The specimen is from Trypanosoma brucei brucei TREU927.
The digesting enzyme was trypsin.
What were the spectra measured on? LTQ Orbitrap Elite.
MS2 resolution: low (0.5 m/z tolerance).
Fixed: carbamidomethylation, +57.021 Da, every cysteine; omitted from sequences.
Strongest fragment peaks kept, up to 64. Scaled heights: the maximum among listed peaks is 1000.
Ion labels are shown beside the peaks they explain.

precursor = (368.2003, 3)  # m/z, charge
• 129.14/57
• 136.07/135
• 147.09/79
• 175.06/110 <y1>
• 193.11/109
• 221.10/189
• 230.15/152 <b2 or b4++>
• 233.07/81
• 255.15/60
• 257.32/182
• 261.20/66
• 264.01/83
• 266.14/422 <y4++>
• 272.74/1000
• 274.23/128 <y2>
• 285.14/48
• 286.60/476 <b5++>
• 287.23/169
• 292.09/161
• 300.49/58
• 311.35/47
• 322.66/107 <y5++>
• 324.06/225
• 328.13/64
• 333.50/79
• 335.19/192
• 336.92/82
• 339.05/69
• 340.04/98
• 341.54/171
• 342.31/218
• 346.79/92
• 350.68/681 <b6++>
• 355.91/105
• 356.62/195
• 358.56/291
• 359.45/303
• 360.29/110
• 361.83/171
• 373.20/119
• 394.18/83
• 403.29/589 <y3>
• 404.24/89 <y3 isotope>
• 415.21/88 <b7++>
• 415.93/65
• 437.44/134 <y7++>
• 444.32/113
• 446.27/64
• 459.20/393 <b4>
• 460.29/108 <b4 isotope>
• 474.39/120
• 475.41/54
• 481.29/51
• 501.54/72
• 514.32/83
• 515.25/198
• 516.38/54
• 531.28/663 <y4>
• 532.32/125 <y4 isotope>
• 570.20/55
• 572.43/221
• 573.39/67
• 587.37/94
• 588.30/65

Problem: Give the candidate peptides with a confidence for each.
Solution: TKNDIQEVR (99%)

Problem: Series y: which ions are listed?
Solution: y1, y2, y3, y4, y5 and y7.

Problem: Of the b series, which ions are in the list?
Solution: b4, b5, b6 and b7.

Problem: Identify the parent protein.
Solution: pyruvate dehydrogenase (acetyl-transferring) (Tb10.389.0890, Q388X3), residues 294 to 302.

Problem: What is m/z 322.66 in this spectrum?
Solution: m/z 322.66: y5++, the last 5 residues (IQEVR), charge 2+.